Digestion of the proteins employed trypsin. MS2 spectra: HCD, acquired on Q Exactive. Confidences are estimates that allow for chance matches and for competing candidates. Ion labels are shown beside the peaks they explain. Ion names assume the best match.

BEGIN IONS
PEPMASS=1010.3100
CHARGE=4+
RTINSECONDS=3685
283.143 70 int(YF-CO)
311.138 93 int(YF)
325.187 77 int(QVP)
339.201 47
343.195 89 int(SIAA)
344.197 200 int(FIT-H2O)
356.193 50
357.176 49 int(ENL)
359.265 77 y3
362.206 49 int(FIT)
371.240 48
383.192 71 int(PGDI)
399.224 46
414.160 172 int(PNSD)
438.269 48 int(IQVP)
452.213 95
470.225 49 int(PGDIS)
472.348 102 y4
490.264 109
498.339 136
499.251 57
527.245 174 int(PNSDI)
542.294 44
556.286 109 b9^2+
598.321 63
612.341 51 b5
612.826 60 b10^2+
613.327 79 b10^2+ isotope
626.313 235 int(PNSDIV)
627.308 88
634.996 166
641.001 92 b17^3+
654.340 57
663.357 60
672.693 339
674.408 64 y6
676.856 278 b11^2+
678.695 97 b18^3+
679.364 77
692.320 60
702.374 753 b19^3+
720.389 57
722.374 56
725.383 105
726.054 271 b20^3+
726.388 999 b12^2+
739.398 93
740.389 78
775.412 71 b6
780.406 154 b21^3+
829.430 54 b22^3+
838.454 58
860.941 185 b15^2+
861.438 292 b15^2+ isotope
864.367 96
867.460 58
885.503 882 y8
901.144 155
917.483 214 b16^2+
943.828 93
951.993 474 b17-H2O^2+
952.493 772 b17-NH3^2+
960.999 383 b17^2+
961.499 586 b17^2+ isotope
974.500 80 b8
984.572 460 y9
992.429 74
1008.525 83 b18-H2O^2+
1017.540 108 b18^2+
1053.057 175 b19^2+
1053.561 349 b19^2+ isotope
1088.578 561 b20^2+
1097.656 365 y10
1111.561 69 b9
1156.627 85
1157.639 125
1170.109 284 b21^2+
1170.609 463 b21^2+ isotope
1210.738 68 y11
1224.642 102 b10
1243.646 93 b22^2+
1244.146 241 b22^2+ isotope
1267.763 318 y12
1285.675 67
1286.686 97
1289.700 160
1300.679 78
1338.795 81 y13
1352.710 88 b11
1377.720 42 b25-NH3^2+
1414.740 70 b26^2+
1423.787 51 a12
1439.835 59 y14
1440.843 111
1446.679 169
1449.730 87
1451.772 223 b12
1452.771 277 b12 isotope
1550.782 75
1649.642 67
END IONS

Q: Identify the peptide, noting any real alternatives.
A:
1. RVENLYAQHIQVPGDISIAAYFITAGLIVPNSDIVIK	99%

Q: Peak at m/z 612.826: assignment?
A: That peak, m/z 612.826, is b10^2+: the first 10 residues (RVENLYAQHI), charge 2+.

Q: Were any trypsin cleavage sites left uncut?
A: 1 skipped, after R1.

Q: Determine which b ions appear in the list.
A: b5, b6, b8, b9, b10, b11, b12, b15, b16, b17, b18, b19, b20, b21, b22 and b26.